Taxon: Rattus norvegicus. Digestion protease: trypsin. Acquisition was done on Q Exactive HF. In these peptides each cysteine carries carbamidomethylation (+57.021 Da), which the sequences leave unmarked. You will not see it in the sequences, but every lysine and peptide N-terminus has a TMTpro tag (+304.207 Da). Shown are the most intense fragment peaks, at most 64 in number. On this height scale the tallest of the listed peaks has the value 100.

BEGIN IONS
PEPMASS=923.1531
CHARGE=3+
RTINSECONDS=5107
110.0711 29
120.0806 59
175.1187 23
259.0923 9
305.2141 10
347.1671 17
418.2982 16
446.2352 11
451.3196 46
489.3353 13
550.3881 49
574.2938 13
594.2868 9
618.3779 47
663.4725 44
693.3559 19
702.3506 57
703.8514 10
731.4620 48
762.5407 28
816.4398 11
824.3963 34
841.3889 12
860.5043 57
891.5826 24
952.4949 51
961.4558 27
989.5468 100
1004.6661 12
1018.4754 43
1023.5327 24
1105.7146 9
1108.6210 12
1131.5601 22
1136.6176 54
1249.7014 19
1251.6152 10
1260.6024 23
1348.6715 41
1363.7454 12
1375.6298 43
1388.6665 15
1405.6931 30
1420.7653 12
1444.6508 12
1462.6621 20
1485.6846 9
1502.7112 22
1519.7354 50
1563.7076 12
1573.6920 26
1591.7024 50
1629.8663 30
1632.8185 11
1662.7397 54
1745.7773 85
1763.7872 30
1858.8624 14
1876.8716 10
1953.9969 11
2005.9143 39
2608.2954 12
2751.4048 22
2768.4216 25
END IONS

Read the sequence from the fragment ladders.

Precursor neutral mass is 2766.437 Da (m/z 923.1531, charge state 3+).

Here is the y series, read from the C-terminus and starting from water plus a proton (19.018):
y1 451.3196: +432.3018 = K(+304.21)
y2 550.3881: +99.0685 = V
y3 663.4725: +113.0844 = L/I
y4 762.5407: +99.0682 = V
y5 891.5826: +129.0419 = E
y6 1004.6661: +113.0835 = L/I
y7 1105.7146: +101.0485 = T
From the final y ion to the whole peptide (MH+): 1661.73 = a gap, left open

b series, N-terminal residue first, counted from a proton (1.007):
b2 594.2868: +593.2795 = a gap that may be C(+57.02) + E, after taking off the terminal +304.21 (this step gives no order)
b3 693.3559: +99.0691 = V
b4 824.3963: +131.0404 = M
b5 961.4558: +137.0595 = H
b6 1018.4754: +57.0196 = G
b7 1131.5601: +113.0847 = L/I
b8 1260.6024: +129.0423 = E
b9 1375.6298: +115.0274 = D
b10 1462.6621: +87.0323 = S
b11 1591.7024: +129.0403 = E
b12 1662.7397: +71.0373 = A
b13 1763.7872: +101.0475 = T
b14 1876.8716: +113.0844 = L/I
b15 2005.9143: +129.0427 = E

Reading, N- to C-terminus: (593.2795 Da)VMHGLEDSEATLEVLVK (unresolved stretches are given as masses). L stands for leucine or isoleucine, which have the same mass.

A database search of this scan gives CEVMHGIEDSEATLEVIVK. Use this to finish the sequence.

The gap of 593.2795 is (+304.21)-C(+57.02)E, calculated 593.280.
The peptide's calculated mass is 2766.443 Da.

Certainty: 99%
Identified fragments: 110.0711 = H immonium, 305.2141 = tag ion, 451.3196 = y(1), 550.3881 = y(2), 594.2868 = b(2), 663.4725 = y(3), 693.3559 = b(3), 762.5407 = y(4), 824.3963 = b(4), 891.5826 = y(5), 961.4558 = b(5), 1004.6661 = y(6), 1018.4754 = b(6), 1105.7146 = y(7), 1131.5601 = b(7), 1260.6024 = b(8), 1375.6298 = b(9), 1444.6508 = b(10)-H2O, 1462.6621 = b(10), 1563.7076 = a(11), 1573.6920 = b(11)-H2O, 1591.7024 = b(11), 1662.7397 = b(12), 1745.7773 = b(13)-H2O, 1763.7872 = b(13), 1858.8624 = b(14)-H2O, 1876.8716 = b(14), 2005.9143 = b(15)